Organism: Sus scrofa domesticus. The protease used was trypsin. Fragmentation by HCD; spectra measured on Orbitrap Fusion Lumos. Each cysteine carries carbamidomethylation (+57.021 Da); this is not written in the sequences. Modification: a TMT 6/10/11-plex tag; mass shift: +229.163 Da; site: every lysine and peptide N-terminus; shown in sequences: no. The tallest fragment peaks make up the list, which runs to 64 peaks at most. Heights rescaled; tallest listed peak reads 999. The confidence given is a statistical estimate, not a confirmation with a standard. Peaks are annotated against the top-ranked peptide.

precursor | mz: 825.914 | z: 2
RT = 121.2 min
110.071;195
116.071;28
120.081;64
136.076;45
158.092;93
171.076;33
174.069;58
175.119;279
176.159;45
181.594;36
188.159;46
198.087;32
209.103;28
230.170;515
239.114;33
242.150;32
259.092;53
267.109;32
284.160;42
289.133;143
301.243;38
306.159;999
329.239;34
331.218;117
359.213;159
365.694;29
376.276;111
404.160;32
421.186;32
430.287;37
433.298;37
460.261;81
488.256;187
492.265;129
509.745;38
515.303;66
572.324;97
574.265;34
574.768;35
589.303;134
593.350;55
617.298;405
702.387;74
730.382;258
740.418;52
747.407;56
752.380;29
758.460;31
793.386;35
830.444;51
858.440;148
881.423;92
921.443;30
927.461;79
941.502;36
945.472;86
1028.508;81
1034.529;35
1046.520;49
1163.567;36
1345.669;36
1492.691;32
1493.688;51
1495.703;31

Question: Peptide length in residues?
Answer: The peptide is 12 residues long.

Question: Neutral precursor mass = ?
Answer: 1649.813 Da, from (m/z − 1.00728) × 2.

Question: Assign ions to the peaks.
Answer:
| m/z | ion |
|---|---|
| 175.119 | y1 +R |
| 306.159 | y2 +M |
| 421.186 | y3 +D |
| 793.386 | y7 |
| 921.443 | y8 +Q |
| 1034.529 | y9 +L |
| 1163.567 | y10 +E |
| 359.213 | b1 +E |
| 488.256 | b2 +E |
| 617.298 | b3 +E |
| 730.382 | b4 +L |
| 858.440 | b5 +Q |
| 945.472 | b6 +S |
| 1046.520 | b7 +T |
| 1345.669 | b10 +LAD |
| 158.092 | y1-NH3 |
| 289.133 | y2-NH3 |
| 404.160 | y3-NH3 |
| 927.461 | b6-H2O |
| 1028.508 | b7-H2O |
| 331.218 | a1 |
| 460.261 | a2 |
| 589.303 | a3 |
| 702.387 | a4 |
| 830.444 | a5 |
| 242.150 | internal LQ |
| 259.092 | internal EE |
| 230.170 | intact tag |

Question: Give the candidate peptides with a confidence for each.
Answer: {"EEELQSTLADMR": 0.99}